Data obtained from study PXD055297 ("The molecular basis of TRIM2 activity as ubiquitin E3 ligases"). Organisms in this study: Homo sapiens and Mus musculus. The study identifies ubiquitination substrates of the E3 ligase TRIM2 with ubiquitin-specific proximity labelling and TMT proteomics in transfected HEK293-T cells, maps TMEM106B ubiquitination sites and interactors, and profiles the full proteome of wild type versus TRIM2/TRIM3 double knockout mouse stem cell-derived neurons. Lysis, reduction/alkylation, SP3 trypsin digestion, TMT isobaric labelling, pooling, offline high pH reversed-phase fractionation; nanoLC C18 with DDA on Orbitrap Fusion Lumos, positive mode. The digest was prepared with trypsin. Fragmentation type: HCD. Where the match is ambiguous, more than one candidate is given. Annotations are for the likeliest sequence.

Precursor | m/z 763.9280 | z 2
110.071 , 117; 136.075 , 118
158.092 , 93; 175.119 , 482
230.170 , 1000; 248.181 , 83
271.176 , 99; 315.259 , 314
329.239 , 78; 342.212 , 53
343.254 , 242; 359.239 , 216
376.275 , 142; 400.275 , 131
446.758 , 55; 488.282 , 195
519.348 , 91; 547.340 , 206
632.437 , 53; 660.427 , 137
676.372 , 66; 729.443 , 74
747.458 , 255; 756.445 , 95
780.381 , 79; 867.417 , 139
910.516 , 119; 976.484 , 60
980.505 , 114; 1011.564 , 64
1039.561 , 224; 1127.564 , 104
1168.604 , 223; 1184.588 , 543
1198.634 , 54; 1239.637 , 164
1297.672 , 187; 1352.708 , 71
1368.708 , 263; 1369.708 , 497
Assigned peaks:
y1 +R 175.119
y3 +AL 359.239
y4 +E 488.282
y6 +YE 780.381
y7 +S 867.417
y8 +L 980.505
y9 +F 1127.564
y10 +G 1184.588
b1 +[+229.1629]-I 343.254
b2 +G 400.275
b3 +F 547.340
b4 +L 660.427
b5 +S 747.458
b6 +Y 910.516
b7 +E 1039.561
b8 +E 1168.604
b9 +A 1239.637
b10 +L 1352.708
y1-NH3 158.092
y2-NH3 271.176
y3-NH3 342.212
b5-H2O 729.443
a1 315.259
a3 519.348
a7 1011.564
imm. Y 136.075
whole tag 230.170
Candidate peptides:
1) [+229.1629]-IGFLSYEEALR (99%)
Modifications: a TMT 6/10/11-plex tag on the N-terminus | Mass error: +4.7 ppm | Backbone bonds with an ion: 10 of 10 | Measured neutral mass: 1525.841 Da | Residues the ladder does not order: none